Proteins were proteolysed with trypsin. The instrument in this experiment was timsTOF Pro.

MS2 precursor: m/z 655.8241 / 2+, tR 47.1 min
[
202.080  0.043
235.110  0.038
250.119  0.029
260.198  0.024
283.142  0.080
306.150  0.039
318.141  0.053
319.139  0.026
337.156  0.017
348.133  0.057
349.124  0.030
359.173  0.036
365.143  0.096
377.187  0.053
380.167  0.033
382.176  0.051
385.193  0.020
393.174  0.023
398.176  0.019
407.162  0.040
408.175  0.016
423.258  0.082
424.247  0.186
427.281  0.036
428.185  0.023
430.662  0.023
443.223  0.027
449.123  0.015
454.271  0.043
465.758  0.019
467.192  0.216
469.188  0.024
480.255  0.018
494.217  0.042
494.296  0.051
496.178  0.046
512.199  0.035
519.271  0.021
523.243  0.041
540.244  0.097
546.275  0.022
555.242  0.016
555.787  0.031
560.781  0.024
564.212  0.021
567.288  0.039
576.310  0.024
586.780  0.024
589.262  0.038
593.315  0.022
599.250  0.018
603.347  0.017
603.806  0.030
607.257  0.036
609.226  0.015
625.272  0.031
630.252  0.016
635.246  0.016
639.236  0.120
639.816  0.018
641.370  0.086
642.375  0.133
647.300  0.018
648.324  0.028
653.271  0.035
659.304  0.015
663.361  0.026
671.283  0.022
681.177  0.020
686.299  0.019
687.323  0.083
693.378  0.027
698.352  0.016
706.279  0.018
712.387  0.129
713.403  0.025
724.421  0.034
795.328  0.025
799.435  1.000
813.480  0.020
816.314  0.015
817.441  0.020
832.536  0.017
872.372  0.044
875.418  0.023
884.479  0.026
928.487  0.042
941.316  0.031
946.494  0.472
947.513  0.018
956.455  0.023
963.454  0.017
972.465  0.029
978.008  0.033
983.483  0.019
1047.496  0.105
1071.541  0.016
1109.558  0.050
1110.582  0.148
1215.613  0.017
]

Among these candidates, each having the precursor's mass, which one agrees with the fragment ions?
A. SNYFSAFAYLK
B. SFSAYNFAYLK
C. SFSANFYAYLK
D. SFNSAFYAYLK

A: SNYFSAFAYLK. Matched b and y fragment ions: 10 for A, 6 for B, 5 for C and 4 for D.

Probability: 99%
Annotation:
mz,ion
260.20,y2
423.26,y3
494.30,y4
641.37,y5
799.44,y7
946.49,y8
1109.56,y9
202.08,b2
365.14,b3
599.25,b5
928.49,y8-H2O
546.28,y9-H2O++
603.81,y10-NH3++
337.16,a3
647.30,parent-NH3++
382.18,internal FAY